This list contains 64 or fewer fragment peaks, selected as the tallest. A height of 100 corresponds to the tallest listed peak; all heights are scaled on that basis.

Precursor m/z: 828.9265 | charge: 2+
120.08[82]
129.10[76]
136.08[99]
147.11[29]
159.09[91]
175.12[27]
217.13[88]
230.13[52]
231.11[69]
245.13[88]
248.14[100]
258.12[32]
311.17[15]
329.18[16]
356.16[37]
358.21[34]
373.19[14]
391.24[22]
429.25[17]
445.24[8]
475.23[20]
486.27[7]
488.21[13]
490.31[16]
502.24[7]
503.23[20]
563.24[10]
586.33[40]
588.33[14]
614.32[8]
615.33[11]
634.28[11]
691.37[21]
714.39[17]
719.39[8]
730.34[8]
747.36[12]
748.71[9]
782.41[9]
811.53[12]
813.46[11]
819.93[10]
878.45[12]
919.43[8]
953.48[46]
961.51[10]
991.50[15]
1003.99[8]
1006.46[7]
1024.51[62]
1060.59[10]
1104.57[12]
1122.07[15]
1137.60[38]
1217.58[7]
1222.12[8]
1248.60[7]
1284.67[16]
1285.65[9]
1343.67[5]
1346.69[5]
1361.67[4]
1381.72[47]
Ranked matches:
* QFPFLAGNYEVIMK	99%
PTMs: none
Molecular formula: C79H117N17O20S
Calculated monoisotopic mass: 1655.8382 Da
Intensity explained: 64%
Bonds covered: 9 of 13
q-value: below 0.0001
Protein match: DNA-directed RNA polymerase I subunit RPA1 (Polr1a, O35134)
Observed mass: 1655.838 Da
Order not shown by the fragments: Q1-F2, G7-N8, Y9-E10, I12-M13
Peak assignments: 120.08: immonium F; 129.10: y1-18; 136.08: immonium Y; 147.11: y1; 217.13: FP-28 internal; 245.13: FP internal; 248.14: a2; 258.12: b2-18; 356.16: b3-17; 358.21: PFL internal; 373.19: b3; 391.24: y3; 429.25: PFLA internal; 486.27: PFLAG internal; 490.31: y4; 502.24: b4-18; 503.23: b4-17; 615.33: b5-18; 691.37: y12^2+; 782.41: y6; 819.93: parent-18^2+; 878.45: y7-18; 953.48: y8; 1024.51: y9; 1137.60: y10; 1248.60: b11-18; 1284.67: y11; 1381.72: y12

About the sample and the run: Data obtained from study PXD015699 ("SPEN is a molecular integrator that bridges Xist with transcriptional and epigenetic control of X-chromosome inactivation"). Taxon: Mus musculus. Sample conditions: material: nuclear extract; extract: GFP-trap immunoprecipitate. Enzyme used for proteolysis: trypsin. How were the spectra acquired? On Q Exactive HF-X, using HCD.